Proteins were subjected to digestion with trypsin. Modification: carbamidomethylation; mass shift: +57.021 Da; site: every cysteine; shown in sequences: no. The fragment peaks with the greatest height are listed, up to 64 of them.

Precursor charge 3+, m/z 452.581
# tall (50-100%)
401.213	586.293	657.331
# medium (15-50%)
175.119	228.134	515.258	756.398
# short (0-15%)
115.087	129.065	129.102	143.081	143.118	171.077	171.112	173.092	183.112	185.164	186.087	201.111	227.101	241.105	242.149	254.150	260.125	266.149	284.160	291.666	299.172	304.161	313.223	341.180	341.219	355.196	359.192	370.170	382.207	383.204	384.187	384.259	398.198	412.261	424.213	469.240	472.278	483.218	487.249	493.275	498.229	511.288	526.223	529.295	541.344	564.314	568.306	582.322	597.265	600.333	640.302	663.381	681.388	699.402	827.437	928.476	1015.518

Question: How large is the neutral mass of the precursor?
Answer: The m/z less the proton mass (1.00728), all multiplied by 3, is 1354.721 Da.

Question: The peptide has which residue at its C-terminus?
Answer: Arginine, R.

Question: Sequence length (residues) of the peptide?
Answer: A total of 14 residues.

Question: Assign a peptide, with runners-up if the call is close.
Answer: AGVLSTAVAANPER [confident]

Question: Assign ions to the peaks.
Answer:
657.331	y(6)
586.293	y(5)
401.213	y(3)
515.258	y(4)
756.398	y(7)
175.119	y(1)
228.134	b(3)
827.437	y(8)
384.187	y(3)-NH3
582.322	b(7)-H2O
498.229	y(4)-NH3
600.333	b(7)
143.081	internal-AA
143.118	internal-AV-CO
171.112	internal-AV
341.219	b(4)
640.302	y(6)-NH3
186.087	internal-AN
511.288	b(6)-H2O
260.125	internal-STA
227.101	internal-PE
115.087	internal-AA-CO
201.111	y(3)++
1015.518	y(10)
173.092	internal-TA
699.402	b(8)
242.149	internal-AVA
129.065	b(2)
928.476	y(9)
681.388	b(8)-H2O
359.192	internal-STAV
313.223	a(4)
304.161	y(2)
383.204	y(3)-H2O
529.295	b(6)

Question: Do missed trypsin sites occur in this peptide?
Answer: Zero.

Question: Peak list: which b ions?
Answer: b2, b3, b4, b6, b7 and b8.

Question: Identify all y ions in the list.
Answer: y1, y2, y3, y4, y5, y6, y7, y8, y9 and y10.

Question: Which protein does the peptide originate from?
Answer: Uncharacterized protein (SMACR_09397, A0A8S8ZFY6), residues 55 to 68.